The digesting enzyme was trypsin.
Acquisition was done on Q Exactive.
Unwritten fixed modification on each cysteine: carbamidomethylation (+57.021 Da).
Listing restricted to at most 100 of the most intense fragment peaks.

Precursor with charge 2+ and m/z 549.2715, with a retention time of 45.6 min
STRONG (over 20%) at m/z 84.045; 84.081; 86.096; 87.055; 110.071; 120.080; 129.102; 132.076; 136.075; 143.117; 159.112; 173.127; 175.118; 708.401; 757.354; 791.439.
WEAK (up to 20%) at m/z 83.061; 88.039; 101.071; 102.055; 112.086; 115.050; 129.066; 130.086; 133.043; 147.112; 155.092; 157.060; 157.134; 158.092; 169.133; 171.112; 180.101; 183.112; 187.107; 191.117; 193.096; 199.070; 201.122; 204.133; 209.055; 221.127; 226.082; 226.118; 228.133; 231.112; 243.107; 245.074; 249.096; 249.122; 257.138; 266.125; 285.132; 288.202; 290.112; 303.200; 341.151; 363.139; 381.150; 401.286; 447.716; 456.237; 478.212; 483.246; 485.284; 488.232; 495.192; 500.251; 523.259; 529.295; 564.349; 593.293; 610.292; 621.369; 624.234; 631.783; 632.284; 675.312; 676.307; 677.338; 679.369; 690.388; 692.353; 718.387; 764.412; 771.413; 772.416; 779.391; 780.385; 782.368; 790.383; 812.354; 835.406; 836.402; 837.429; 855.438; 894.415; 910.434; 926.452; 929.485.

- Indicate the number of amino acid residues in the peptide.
  It has 9 residues.

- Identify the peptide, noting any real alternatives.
  NQM[+15.9949]SGYLLR, probability 99%

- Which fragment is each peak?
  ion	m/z
imm. Q-17	84.05
imm. L/I	86.10
a1	87.06
imm. Q	101.07
imm. R-17	112.09
imm. Y	136.08
y1-17	158.09
y1	175.12
b2-17	226.08
b2	243.11
y2	288.20
y3	401.29
y8-18^2	483.25
y4	564.35
y5	621.37
y6-18	690.39
y6	708.40
y7-64	791.44
y7-18	837.43
y7	855.44